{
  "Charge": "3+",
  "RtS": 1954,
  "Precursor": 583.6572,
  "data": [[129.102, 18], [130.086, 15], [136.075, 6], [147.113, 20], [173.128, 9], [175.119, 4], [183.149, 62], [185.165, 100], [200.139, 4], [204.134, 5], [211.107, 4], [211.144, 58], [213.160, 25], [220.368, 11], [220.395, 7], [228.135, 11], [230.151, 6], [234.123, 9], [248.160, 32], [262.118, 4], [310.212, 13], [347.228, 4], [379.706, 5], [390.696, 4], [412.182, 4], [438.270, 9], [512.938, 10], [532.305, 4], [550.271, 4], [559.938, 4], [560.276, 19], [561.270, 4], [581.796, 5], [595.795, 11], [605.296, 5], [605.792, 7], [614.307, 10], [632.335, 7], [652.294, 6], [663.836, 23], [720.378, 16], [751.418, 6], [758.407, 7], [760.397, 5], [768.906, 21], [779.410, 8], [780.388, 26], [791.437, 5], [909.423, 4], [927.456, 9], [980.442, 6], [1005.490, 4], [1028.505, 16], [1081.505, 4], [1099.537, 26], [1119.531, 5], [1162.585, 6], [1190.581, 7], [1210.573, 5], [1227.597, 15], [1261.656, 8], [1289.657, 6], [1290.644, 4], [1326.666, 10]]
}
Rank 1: LVPLVQATFPENAVTK + a sodium ion in place of a proton (+21.982 Da) (site open) [90%]
Peaks accounted for:
* 185.165 = a2
* 183.149 = internal-PL-CO
* 211.144 = internal-PL
* 248.160 = y2
* 780.388 = y7
* 1099.537 = y10
* 213.160 = b2
* 663.836 = y12²⁺
* 768.906 = y14²⁺
* 147.113 = y1
* 129.102 = y1-H2O
* 1028.505 = y9
* 720.378 = y13²⁺
* 1227.597 = y11
* 130.086 = y1-NH3
* 310.212 = b3
* 228.135 = internal-VQ
* 614.307 = y11²⁺
* 1326.666 = y12
* 512.938 = y14³⁺
* 438.270 = internal-PLVQ
* 927.456 = y8
* 605.792 = y11-NH3²⁺
* 230.151 = y2-H2O
* 1210.573 = y11-NH3
* 605.296 = y11-H2O²⁺
* 760.397 = y14-NH3²⁺
* 347.228 = y3
* 390.696 = y7²⁺
* 550.271 = y10²⁺
* 532.305 = y5
* 200.139 = internal-VQ-CO

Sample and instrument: The protein sample was treated with trypsin for digestion. For these measurements the instrument was Q Exactive HF and fragmentation was done by HCD.